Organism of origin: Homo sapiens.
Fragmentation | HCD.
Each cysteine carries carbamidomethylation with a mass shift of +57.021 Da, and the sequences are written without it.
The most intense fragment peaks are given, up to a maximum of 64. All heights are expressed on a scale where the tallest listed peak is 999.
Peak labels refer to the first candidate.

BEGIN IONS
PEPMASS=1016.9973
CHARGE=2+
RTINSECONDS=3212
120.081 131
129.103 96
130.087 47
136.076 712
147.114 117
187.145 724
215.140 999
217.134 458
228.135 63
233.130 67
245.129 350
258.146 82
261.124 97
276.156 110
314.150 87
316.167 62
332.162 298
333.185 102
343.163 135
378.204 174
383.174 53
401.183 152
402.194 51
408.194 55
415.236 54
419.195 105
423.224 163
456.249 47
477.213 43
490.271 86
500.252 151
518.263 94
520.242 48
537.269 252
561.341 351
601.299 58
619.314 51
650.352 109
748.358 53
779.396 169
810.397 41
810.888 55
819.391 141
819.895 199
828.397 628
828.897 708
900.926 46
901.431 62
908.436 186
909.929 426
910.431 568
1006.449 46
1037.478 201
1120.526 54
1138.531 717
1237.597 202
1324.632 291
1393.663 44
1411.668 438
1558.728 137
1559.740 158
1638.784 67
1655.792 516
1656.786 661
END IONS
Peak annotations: 147.114 y1; 276.156 y2; 423.224 y3; 537.269 y4; 650.352 y5; 779.396 y6; 908.436 y7; 1037.478 y8; 1138.531 y9; 1237.597 y10; 1324.632 y11; 1411.668 y12; 1558.728 y13; 1655.792 y14; 828.397 y14++; 909.929 y15++; 215.140 b2; 378.204 b3; 129.103 y1-H2O; 130.087 y1-NH3; 258.146 y2-H2O; 520.242 y4-NH3; 1120.526 y9-H2O; 1393.663 y12-H2O; 819.391 y14-H2O++; 900.926 y15-H2O++; 187.145 a2; 217.134 internal-PF-CO; 228.135 internal-LN; 233.130 internal-YP-CO; 245.129 internal-PF; 261.124 internal-YP; 314.150 internal-PFS-H2O; 332.162 internal-PFS; 408.194 internal-YPF; 419.195 internal-PFSS; 518.263 internal-PFSSV; 619.314 internal-PFSSVT; 120.081 F immonium; 136.076 Y immonium; 819.895 y14-H2O++ 13C; 828.897 y14++ 13C; 901.431 y15-H2O++ 13C; 910.431 y15++ 13C; 1559.740 y13 13C; 1656.786 y14 13C
Best candidate: TLYPFSSVTEEELNFEK (0.99)
Modified residues: none
Precursor error: +6.1 ppm
Share of listed intensity explained: 88%
Protein: Cytoplasmic protein NCK2 (NCK2, O43639)
Protein's organism: Homo sapiens
Order not shown by the fragments: T1-L2